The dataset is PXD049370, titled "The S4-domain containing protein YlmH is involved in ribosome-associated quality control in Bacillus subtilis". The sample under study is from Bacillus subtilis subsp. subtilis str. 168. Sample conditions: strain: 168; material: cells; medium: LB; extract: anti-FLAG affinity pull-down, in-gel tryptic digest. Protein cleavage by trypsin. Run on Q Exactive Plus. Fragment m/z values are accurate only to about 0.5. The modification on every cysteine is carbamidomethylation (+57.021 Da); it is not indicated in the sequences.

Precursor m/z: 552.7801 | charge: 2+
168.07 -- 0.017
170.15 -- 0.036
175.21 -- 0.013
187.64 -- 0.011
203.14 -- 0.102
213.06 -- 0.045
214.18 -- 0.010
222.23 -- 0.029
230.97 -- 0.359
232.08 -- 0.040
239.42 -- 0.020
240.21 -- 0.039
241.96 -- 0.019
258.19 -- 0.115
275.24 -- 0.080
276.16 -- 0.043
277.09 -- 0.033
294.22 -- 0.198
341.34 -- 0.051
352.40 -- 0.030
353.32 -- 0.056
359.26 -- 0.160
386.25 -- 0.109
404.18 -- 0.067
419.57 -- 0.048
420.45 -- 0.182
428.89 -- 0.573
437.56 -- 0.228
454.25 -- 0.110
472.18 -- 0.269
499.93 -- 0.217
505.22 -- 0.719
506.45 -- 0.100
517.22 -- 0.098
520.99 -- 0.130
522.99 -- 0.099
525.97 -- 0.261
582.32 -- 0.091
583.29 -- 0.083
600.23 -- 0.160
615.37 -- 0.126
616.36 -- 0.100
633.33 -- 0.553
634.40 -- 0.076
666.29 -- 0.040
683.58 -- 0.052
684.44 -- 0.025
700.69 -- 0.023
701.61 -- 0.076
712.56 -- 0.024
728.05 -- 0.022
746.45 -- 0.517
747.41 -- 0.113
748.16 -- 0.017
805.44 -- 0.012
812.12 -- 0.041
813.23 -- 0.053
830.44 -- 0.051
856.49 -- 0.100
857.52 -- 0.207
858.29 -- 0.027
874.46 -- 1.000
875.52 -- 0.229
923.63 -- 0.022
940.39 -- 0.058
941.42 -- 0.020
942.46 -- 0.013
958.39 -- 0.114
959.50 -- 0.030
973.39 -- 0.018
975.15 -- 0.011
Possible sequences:
1) TEQLQTEQK - 99%
Modifications: none
Chemical formula: C45H77N13O19
Theoretical neutral mass: 1103.5459 Da
Explained intensity: 68%
Bond coverage: 7 of 8
Neutral mass: 1103.546 Da
Residues whose order the peaks leave open: T1-E2
Explained peaks:
275.24 → y2 +QK
404.18 → y3 +E
505.22 → y4 +T
633.33 → y5 +Q
746.45 → y6 +L
874.46 → y7 +Q
230.97 → b2 +TE
359.26 → b3 +Q
472.18 → b4 +L
600.23 → b5 +Q
830.44 → b7 +TE
958.39 → b8 +Q
258.19 → y2-NH3
386.25 → y3-H2O
615.37 → y5-H2O
856.49 → y7-H2O
428.89 → y7-H2O 2+
213.06 → b2-H2O
454.25 → b4-H2O
582.32 → b5-H2O
813.23 → b7-NH3
940.39 → b8-H2O
203.14 → a2
634.40 → y5 isotope
747.41 → y6 isotope
875.52 → y7 isotope
959.50 → b8 isotope